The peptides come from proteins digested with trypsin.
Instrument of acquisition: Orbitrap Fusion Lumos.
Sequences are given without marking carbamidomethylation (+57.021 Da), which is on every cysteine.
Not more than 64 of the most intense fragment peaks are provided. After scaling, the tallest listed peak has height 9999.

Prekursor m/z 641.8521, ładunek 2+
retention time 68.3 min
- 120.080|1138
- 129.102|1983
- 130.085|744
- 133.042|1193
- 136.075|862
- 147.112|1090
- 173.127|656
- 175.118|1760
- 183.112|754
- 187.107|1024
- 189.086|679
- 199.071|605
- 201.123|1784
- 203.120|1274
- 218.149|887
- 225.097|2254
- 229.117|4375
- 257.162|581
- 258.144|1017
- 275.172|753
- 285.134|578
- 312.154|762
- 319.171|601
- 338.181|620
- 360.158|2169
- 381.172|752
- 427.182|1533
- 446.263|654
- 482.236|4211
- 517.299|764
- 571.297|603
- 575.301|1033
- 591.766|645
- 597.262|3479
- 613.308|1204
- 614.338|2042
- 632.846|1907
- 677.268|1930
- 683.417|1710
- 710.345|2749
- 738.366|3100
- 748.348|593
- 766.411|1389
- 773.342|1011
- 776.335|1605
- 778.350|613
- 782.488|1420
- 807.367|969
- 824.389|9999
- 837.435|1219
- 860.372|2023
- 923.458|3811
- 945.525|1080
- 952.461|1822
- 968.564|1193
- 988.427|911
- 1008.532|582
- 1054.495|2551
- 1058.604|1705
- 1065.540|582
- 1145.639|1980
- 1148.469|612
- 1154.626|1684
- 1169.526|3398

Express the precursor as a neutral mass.
The value is 1281.690 Da, the product of (m/z − 1.00728) and 2.

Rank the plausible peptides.
1. HSLSLLDLEQK, high, 99%

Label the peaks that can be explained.
y_1-H2O 129.102, y_1-NH3 130.085, y_1 147.112, b_2 225.097, y_2-H2O 257.162, y_2-NH3 258.144, y_2 275.172, b_3 338.181, y_4 517.299, prec-H2O(2+) 632.846, b_7 766.411, y_8 945.525, b_9 1008.532, y_9 1058.604, y_10 1145.639
Probable co-eluting peptide: IDMVNLDGSYR/2 at m/z 641.81, with y_1 175.118, b_2 229.117, b_3 360.158, y_4 482.236, y_5 597.262, y_6 710.345, y_7 824.389, y_8 923.458, y_9 1054.495, y_10 1169.526